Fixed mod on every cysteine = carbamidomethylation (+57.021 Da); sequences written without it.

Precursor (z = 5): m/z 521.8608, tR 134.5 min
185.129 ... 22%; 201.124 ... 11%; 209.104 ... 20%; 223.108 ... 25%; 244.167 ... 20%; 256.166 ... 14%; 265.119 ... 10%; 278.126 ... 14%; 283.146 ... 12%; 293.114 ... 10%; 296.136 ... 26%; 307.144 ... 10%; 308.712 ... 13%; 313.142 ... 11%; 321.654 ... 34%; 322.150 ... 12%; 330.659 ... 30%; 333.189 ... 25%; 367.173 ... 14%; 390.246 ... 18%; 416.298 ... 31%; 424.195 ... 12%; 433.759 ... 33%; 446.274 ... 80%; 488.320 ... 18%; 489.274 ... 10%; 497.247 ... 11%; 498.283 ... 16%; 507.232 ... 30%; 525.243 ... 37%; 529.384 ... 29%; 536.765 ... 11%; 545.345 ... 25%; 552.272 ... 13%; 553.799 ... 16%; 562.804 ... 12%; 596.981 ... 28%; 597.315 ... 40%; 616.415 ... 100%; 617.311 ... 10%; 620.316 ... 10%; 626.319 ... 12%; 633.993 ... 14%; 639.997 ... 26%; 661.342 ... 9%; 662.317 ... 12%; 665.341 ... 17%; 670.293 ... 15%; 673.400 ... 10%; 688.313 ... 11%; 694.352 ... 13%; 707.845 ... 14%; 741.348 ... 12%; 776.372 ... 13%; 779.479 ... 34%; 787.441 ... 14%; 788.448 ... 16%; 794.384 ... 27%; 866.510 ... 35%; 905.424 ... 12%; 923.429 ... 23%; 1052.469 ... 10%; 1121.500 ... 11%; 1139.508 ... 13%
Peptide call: SAHAGTYEVRFFDEESYSLLRK
P(correct): 0.99
Modifications: none; Monoisotopic mass: 2604.2609 Da; Precursor mass error: +2.6 ppm; Bonds covered: 15 of 21; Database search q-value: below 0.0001; Species: Mus musculus; Order taken from the database: S1-H3, V9-R10, L20-K22
Peak identities: y3 = 416.298, y4 = 529.384, y5 = 616.415, y5 2+ = 308.712, y6 = 779.479, y6 2+ = 390.246, y7 = 866.510, y7 2+ = 433.759, y8 2+ = 498.283, y9 2+ = 562.804, y10 2+ = 620.316, y14 3+ = 596.981, y15 3+ = 639.997, y16 3+ = 694.352, b3 = 296.136, b4 = 367.173, b5 = 424.195, b6 = 525.243, b7 = 688.313, b10 2+ = 536.765, b13 2+ = 741.348, y8-H2O 2+ = 489.274, y9-H2O 2+ = 553.799, b3-H2O = 278.126, b6-H2O = 507.232, b7-H2O = 670.293, a6 = 497.247, int(SL) = 201.124, int(AH) = 209.104, int(TY) = 265.119, int(YE) = 293.114, y14 3+ isotope = 597.315
Another precursor seems to contribute: LAAVDATMNQVLASR (3+), giving b2 = 185.129, b3 = 256.166, y3 = 333.189, y4 = 446.274, y5 = 545.345, y6 = 673.400, y7 = 787.441

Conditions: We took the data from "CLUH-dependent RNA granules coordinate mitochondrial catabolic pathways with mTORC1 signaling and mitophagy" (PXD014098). This one is from Mus musculus. Conditions of this sample: material: primary hepatocytes; genotype: liver-specific Cluh knockout. The proteins were cleaved with trypsin. MS2 spectra: HCD, acquired on Q Exactive.